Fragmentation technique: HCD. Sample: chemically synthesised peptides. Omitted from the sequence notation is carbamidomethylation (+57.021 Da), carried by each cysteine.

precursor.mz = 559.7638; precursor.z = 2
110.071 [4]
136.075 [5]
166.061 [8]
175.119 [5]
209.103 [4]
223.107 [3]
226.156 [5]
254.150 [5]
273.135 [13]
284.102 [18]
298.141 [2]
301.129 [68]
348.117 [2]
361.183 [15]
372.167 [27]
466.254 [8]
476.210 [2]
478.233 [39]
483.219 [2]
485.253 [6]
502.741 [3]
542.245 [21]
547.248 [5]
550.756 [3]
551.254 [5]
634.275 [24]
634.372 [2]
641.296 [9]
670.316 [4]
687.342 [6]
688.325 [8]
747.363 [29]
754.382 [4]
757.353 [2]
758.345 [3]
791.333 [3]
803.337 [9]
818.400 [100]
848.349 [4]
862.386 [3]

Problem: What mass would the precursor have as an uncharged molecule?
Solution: Take the m/z, subtract 1.00728, multiply what remains by 2, and you get 1117.513 Da.

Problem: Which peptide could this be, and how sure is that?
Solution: YHAISADGER [0.99]

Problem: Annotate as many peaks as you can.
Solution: [(110.071, "H immonium"), (136.075, "Y immonium"), (175.119, "y1+"), (209.103, "HA internal"), (273.135, "a2+"), (301.129, "b2+"), (361.183, "y3+"), (372.167, "b3+"), (476.210, "y4+"), (478.233, "y9++"), (485.253, "b4+"), (547.248, "y5+"), (550.756, "prec-H2O++"), (551.254, "prec-NH3++"), (634.275, "y6+"), (747.363, "y7+"), (758.345, "b7+"), (818.400, "y8+")]

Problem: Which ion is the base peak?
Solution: m/z 818.400 = y8+; the last 8 residues (AISADGER), charge 1+.